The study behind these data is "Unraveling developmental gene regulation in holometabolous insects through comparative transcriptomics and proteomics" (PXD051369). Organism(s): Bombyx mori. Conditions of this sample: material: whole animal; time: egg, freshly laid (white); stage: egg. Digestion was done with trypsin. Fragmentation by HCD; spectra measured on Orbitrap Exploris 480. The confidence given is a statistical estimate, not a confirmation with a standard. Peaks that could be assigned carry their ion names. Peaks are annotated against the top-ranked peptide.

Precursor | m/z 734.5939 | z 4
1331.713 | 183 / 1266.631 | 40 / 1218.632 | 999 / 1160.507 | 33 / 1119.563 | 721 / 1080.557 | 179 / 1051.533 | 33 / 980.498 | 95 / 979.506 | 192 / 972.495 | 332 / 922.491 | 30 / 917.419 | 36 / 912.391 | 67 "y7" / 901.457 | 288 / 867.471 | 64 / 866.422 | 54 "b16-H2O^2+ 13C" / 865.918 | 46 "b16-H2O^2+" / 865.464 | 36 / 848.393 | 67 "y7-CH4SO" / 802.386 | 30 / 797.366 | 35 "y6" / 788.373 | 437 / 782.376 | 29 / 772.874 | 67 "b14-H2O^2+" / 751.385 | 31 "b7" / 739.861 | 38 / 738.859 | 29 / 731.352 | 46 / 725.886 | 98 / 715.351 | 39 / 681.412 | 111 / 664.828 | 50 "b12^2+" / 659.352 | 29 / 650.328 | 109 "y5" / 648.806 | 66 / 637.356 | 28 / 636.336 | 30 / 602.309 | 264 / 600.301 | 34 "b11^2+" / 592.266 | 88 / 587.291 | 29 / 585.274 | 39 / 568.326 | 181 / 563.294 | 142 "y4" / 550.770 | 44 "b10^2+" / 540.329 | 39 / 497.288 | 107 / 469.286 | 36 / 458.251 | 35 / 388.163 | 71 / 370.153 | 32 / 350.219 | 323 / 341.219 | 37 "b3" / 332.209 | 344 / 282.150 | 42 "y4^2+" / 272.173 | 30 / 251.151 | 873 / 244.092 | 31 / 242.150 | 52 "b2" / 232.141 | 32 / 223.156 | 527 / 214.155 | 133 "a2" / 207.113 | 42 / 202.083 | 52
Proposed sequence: (cam)-AIVMAHAPDHVEFSVSFQDM(ox)SPQYR, 0.35
Neutral mass: 2934.346 Da